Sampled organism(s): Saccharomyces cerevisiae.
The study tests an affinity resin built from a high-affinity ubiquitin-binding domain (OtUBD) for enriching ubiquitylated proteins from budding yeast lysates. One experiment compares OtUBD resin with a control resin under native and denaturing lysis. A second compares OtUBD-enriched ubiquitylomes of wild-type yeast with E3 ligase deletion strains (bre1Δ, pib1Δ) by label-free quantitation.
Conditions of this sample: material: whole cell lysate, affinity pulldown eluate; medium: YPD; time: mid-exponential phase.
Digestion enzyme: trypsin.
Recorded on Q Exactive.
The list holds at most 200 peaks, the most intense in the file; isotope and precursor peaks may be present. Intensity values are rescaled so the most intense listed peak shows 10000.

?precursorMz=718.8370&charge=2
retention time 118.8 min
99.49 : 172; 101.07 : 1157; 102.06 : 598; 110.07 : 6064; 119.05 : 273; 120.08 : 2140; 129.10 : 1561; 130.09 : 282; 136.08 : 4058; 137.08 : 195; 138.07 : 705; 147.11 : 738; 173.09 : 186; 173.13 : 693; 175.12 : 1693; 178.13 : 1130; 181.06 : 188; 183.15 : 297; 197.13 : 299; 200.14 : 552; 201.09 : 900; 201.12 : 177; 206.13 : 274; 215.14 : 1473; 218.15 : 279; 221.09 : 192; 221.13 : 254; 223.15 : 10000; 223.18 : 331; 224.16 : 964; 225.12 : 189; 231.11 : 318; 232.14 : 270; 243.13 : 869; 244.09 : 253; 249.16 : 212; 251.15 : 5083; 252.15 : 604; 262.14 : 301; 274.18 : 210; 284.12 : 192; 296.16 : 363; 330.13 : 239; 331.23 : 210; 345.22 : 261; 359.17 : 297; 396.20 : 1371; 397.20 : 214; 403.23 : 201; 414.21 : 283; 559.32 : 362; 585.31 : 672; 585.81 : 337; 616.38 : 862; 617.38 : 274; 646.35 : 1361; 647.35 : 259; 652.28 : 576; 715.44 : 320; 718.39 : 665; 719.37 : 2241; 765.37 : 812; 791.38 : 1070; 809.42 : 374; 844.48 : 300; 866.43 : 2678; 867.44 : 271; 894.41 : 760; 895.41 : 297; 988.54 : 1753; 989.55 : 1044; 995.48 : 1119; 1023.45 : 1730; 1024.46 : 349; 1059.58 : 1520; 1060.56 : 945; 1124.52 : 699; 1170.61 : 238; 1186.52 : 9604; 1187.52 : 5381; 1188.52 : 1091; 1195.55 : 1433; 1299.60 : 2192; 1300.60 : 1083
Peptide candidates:
- HIYEEIC(+45.99)SQLR (0.99)
PTMs: methylthio (MMTS) blocking on C7; Molecular formula: C61H97N17O19S2; Theoretical neutral mass: 1435.6588 Da; Error: +0.4 ppm; Intensity explained: 62%; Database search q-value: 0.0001; Protein's organism: Saccharomyces cerevisiae; Neutral mass: 1435.659 Da
Ion assignments: 101.07 -> Q immonium | 102.06 -> E immonium | 110.07 -> H immonium | 136.08 -> Y immonium | 137.08 -> Y immonium 13C | 175.12 -> y(1) | 215.14 -> int. EI-CO | 223.15 -> a(2) | 224.16 -> a(2) 13C | 225.12 -> int. EI-H2O | 243.13 -> int. EI | 251.15 -> b(2) | 252.15 -> b(2) 13C | 396.20 -> b(3)-H2O | 397.20 -> b(3)-H2O 13C | 414.21 -> b(3) | 652.28 -> y(5) | 765.37 -> y(6) | 894.41 -> y(7) | 895.41 -> y(7) 13C | 1023.45 -> y(8) | 1024.46 -> y(8) 13C | 1186.52 -> y(9) | 1187.52 -> y(9) 13C | 1188.52 -> y(9) 13C2 | 1299.60 -> y(10) | 1300.60 -> y(10) 13C